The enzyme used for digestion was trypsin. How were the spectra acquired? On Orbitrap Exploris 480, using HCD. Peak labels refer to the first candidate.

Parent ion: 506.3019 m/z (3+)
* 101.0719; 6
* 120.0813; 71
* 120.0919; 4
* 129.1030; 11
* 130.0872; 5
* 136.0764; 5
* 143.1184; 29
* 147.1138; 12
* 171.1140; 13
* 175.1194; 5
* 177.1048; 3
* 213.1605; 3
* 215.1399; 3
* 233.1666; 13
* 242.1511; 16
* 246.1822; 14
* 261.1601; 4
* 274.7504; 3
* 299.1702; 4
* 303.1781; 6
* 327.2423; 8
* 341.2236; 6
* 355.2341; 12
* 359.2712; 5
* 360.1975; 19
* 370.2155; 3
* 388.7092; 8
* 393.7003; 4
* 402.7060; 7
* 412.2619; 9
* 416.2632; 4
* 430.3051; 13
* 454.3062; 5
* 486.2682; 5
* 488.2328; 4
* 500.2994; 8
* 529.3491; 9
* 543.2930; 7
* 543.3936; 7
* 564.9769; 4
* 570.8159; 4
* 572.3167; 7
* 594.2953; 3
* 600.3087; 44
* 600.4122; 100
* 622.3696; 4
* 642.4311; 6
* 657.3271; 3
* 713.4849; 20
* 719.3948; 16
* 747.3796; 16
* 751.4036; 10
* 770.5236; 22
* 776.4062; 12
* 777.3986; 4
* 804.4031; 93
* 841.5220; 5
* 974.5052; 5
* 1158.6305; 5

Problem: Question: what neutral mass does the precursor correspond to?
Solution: Neutral mass = 3 × (m/z − 1.00728) = 1515.884 Da.

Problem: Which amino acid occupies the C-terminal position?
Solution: K = lysine.

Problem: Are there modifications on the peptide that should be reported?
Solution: No, nothing to report.

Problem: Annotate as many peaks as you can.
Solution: y1 147.1138; y2 246.1822; y3 359.2712; y4 430.3051; y5 543.3936; y6 600.4122; y7 713.4849; y8 770.5236; b4 486.2682; b5 543.2930; b6 600.3087; b7 747.3796; b8 804.4031; b8++ 402.7060; b10 974.5052; b12 1158.6305; y1-H2O 129.1030; y1-NH3 130.0872; b8-H2O++ 393.7003; b12-H2O++ 570.8159; a6 572.3167; a8 776.4062; prec-H2O+++ 500.2994; int IV 213.1605; int GLA 242.1511; int IGLA 355.2341; immonium F 120.0813

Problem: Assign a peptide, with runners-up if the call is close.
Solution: SRELGGFGIGLAIVK
Chance of being right: 0.99
Probably co-isolated: GLQALILGAR (2+, m/z 506.32): b2 171.1140; y1 175.1194; b3 299.1702; y3 303.1781; y4 416.2632; y5 529.3491; y6 642.4311